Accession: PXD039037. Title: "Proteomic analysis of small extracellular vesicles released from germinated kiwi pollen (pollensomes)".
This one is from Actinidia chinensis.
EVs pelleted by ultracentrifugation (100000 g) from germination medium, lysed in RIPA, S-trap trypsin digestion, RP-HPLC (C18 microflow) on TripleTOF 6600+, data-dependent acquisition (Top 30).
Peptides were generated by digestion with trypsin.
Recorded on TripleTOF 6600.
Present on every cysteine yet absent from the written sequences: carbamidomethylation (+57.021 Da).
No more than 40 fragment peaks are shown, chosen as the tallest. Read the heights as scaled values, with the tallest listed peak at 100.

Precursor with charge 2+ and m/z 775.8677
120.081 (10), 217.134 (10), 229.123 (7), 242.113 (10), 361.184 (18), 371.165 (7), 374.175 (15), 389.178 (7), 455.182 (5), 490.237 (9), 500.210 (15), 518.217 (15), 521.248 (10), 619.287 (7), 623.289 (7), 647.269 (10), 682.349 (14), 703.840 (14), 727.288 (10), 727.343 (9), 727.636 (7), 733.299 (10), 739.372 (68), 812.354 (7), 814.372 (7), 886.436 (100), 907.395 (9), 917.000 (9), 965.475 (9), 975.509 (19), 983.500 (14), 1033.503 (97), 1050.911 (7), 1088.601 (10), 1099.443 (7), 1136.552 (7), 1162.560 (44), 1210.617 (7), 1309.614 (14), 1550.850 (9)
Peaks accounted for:
y6	682.35
y7	739.37
y8	886.44
y9	1033.50
y10	1162.56
y11	1309.61
y12 2+	703.84
b3	242.11
b4	389.18
b5	518.22
b7	812.35
y7-H2O 2+	361.18
b4-H2O	371.17
b5-H2O	500.21
b6-H2O	647.27
immonium F	120.08
Best candidate: SGPFEFFGFTTSAR
Certainty: secure
Modified residues: none; Error: +0.5 ppm; Explained intensity: 67%; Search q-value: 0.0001; Species: Actinidia chinensis; Measured neutral mass: 1549.721 Da; Order not shown by the fragments: S1-G2, F9-R14